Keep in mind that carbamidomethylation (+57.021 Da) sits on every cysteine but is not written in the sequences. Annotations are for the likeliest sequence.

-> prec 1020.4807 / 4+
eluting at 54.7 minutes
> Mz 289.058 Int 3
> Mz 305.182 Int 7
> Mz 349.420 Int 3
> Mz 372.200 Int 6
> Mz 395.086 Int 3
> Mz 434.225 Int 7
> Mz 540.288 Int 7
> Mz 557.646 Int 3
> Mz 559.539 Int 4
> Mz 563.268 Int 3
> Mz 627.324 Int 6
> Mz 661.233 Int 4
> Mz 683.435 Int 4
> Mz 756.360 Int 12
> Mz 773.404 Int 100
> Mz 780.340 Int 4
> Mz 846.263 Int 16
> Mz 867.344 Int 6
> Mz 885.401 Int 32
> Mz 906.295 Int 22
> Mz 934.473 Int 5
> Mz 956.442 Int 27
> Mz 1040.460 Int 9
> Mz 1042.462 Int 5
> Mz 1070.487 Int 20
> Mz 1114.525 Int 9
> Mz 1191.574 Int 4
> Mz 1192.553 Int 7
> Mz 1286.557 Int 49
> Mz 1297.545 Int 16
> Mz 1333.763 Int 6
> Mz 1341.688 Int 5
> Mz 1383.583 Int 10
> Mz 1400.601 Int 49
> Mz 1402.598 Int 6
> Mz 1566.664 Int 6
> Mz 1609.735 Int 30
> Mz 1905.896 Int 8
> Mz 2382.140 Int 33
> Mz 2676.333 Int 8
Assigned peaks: y3 (305.182); b3 (372.200); y4 (434.225); b5 (540.288); y5 (563.268); b6 (627.324); b7 (756.360); y7 (773.404); b8 (885.401); y17++ (934.473); b9 (956.442); b10 (1070.487); y10 (1114.525); y22++ (1191.574); b12 (1286.557); b13-NH3 (1383.583); b13 (1400.601); b15-H2O (1566.664); y22 (2382.140)
Shortlist: {"SRQPASEEANTDNPSIGDNDLDANLLARPEDPLEEASK": "fairly confident"}
Monoisotopic mass: 4077.8999 Da
Precursor error: -1.5 ppm
Intensity explained: 69%
Protein: N-terminal acetlytransferase-related (G4VJK0)
Organism: Schistosoma mansoni

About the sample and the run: Sample origin: Schistosoma mansoni. The study maps the proteins of the esophagus and gut of adult Schistosoma mansoni to find vaccine candidates targeted by protective immunity. Dissected esophageal fragments and male heads were compared by shotgun proteomics with the posterior third of the male body, used as a reference proteome for relative quantification. Recorded for this sample: material: esophageal fragment; time: adult, 45 days after mouse infection. The protease here was trypsin.